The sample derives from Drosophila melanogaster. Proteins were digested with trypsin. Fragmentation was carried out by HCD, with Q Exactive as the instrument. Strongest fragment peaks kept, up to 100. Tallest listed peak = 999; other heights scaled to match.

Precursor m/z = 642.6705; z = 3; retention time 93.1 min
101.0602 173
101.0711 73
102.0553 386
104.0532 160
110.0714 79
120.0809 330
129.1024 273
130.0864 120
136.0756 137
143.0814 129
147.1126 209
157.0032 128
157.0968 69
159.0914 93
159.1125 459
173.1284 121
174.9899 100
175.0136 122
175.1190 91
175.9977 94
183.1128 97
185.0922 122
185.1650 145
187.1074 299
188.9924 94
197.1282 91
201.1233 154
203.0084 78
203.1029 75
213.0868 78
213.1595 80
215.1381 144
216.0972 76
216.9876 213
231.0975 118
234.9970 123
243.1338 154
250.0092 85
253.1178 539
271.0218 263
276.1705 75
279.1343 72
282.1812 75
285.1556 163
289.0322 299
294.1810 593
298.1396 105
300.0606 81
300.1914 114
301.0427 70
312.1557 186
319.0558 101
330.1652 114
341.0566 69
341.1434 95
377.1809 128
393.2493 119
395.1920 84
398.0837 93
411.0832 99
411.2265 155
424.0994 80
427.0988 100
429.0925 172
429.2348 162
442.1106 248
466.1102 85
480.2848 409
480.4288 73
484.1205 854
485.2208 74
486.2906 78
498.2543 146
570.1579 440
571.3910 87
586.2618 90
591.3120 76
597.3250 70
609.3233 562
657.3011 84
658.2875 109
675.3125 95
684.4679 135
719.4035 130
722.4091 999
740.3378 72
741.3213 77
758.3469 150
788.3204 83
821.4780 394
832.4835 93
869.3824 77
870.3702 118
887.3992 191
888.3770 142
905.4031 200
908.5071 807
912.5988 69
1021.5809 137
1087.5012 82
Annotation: 147.1126: y1 +K, 294.1810: y2 +F, 393.2493: y3 +V, 197.1282: y3^2, 480.2848: y4 +S, 609.3233: y5 +E, 722.4091: y6 +I, 821.4780: y7 +V, 908.5071: y8 +S, 157.0968: b2 +VG, 675.3125: b7, 905.4031: b9 +TE, 130.0864: y1-NH3, 276.1705: y2-H2O, 591.3120: y5-H2O, 485.2208: b5-H2O, 586.2618: b6-H2O, 657.3011: b7-H2O, 658.2875: b7-NH3, 758.3469: b8-H2O, 887.3992: b9-H2O, 888.3770: b9-NH3, 1087.5012: b11-H2O, 129.1024: a2, 282.1812: int. ISV-H2O, 300.1914: int. ISV, 312.1557: int. EIS-H2O, 330.1652: int. EIS, 429.2348: int. EISV, 102.0553: E immonium, 104.0532: M immonium, 120.0809: F immonium
Peptide: VGMNTTATEISVIESVFK [99%]
Formula: C84H140N20O29S | Calculated mass: 1924.9816 Da | Mass error: +4.2 ppm | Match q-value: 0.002 | Protein match: Eukaryotic translation initiation factor 6 (eIF6, P56538) | Protein positions: 206-223 | Protein's organism: Drosophila melanogaster | Order not shown by the fragments: V1-G2, M3-A7, T8-E9